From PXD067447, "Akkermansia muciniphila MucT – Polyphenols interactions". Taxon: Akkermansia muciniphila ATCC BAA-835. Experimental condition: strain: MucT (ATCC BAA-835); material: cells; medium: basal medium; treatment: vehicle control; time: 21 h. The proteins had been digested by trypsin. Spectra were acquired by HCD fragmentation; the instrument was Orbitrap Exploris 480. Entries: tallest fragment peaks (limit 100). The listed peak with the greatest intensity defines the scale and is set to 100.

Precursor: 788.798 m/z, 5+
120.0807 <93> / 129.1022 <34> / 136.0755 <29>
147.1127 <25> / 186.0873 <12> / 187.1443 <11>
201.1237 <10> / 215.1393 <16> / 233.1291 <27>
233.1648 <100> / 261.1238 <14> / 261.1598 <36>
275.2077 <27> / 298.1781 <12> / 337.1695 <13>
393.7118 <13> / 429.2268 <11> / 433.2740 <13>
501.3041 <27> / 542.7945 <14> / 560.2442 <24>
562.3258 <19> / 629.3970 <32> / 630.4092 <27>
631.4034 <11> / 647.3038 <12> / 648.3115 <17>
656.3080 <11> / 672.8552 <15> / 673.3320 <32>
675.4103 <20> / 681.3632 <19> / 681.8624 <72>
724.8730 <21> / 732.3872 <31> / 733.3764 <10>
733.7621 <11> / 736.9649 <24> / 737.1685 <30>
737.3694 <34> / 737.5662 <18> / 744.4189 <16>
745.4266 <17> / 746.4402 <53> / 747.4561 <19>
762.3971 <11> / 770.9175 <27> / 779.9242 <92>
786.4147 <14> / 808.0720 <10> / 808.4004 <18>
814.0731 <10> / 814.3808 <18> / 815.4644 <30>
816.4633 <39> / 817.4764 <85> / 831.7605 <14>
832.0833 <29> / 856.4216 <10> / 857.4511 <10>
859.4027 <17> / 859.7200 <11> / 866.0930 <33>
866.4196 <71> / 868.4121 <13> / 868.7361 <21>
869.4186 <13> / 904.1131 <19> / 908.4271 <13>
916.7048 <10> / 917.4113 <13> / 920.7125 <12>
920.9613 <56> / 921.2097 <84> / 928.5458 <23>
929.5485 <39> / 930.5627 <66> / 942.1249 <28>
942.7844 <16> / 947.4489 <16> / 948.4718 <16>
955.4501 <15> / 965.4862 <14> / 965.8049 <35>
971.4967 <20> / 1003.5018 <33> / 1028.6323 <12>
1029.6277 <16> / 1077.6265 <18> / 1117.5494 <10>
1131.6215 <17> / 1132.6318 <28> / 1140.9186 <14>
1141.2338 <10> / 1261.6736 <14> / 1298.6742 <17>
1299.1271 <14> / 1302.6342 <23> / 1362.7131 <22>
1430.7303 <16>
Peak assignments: y(1) (147.1127) | y(2) (275.2077) | y(4) (433.2740) | y(5) (562.3258) | y(6) (675.4103) | y(7) (746.4402) | y(8) (817.4764) | y(9) (930.5627) | y(10) (1077.6265) | y(22)+++ (808.0720) | y(23)+++ (831.7605) | y(24)+++ (866.0930) | y(27)+++ (965.4862) | b(2) (261.1598) | y(1)-H2O (129.1022) | b(13)-NH3 (1430.7303) | a(2) (233.1648) | internal-PYANN (560.2442) | internal-PYANNL (673.3320) | Imm-F (120.0807) | Imm-Y (136.0755) | y(22)+++ isotope (808.4004) | y(24)+++ isotope (866.4196)
Interpretation: LFPYANNLLANLCAGSKEHEQEAEGYFLAALESAKK
How sure: 90%
Not ruled out: none
PTMs: none
Elemental formula: C177H271N45O55S
Calculated mass: 3938.9513 Da
Matched intensity: 34%